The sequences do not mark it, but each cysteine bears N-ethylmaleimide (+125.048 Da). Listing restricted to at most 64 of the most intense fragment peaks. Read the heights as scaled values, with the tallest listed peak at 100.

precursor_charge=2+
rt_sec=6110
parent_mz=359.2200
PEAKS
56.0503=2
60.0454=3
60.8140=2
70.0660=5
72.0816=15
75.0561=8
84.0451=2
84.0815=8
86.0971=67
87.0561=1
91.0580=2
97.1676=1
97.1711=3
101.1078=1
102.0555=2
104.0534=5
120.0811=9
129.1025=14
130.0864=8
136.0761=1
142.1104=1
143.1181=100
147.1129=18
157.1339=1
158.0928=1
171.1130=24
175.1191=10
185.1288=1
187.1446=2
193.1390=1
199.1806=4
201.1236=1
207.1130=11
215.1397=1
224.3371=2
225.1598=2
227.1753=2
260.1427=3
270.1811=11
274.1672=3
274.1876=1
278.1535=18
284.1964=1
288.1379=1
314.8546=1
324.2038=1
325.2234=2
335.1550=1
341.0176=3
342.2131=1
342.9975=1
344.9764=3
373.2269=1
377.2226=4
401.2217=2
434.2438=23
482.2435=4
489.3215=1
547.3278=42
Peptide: GILGVMK
Est. probability: 95%
Lower-ranked matches: none
Calculated mass: 716.4255 Da
Explained intensity: 79%
Source protein: Leucine-rich PPR motif-containing protein, mitochondrial (bsf, Q95NR4)
Taxon: Drosophila melanogaster
Neutral mass: 716.425 Da
Order not shown by the fragments: G1-I2
Identified fragments: 72.0816 -> immonium V, 84.0815 -> immonium K-NH3, 86.0971 -> immonium L/I, 101.1078 -> immonium K, 104.0534 -> immonium M, 129.1025 -> y1-H2O, 130.0864 -> y1-NH3, 143.1181 -> a2, 147.1129 -> y1, 171.1130 -> b2, 199.1806 -> IL-CO internal, 227.1753 -> IL internal, 260.1427 -> y2-H2O, 270.1811 -> LGV internal, 274.1672 -> y5^2, 278.1535 -> y2, 284.1964 -> b3, 288.1379 -> GVM internal, 377.2226 -> y3, 401.2217 -> LGVM internal, 434.2438 -> y4, 547.3278 -> y5

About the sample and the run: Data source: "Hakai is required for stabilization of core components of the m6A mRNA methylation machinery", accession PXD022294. Sample source (organism): Drosophila melanogaster. Sample details: strain: S2R+; material: cells; genotype: control knockdown (lacZ dsRNA). The protease here was trypsin. MS/MS on Q Exactive Plus, fragmentation by HCD.